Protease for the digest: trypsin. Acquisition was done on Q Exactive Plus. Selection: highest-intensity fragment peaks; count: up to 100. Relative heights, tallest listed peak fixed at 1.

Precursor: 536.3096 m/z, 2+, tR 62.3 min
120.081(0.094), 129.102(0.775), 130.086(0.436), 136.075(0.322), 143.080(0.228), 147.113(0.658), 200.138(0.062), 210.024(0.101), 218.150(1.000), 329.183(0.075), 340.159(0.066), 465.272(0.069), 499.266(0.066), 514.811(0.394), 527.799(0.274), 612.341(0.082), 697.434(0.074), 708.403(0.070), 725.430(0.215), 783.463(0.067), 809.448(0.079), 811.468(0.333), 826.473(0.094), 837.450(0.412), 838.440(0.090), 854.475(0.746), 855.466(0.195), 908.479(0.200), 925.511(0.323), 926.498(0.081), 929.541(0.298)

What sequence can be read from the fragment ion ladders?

Since the precursor at m/z 536.3096 has charge 2+, its neutral mass is 1070.605 Da.

y ions, from the C-terminus, starting at water plus a proton (19.018):
y1 147.113: +128.095 = K
y2 218.150: +71.037 = A
y(n) 929.541: +711.391 = an unread stretch
Whole peptide (MH+) minus the last y ion: 142.07 = perhaps A + A

Starting from a proton (1.007), the b series reads from the N-terminus:
b(n) 143.080: +142.073 = perhaps A + A
b(n) 499.266: +356.186 = an unread stretch
b(n) 612.341: +113.075 = L/I
b(n) 725.430: +113.089 = L/I
b(n) 854.475: +129.045 = E
b(n) 925.511: +71.036 = A
End of the b ladder to MH+ - H2O: 128.09 = K

What the steps support is [gap 142.073][gap 356.186]LLEAK; they leave the rest open. I and L are not distinguished.

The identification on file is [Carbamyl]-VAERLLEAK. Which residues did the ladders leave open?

142.073: [Carbamyl]-V, 142.074 by calculation
356.186: AER, 356.181 by calculation
The whole peptide comes to 1070.608 Da, against 1070.605 measured.

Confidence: 90%
Peak identities: y2 218.15 | y1-18 129.10 | b7 854.48 | y1 147.11 | y1-17 130.09 | b7-17 837.45 | b8 925.51 | y8 929.54 | precursor-17^2 527.80 | b1 143.08 | b6 725.43 | b8-17 908.48 | a7 826.47 | b5 612.34 | y3-18 329.18 | a6 697.43 | b6-17 708.40 | y8^2 465.27 | b4 499.27 | y2-18 200.14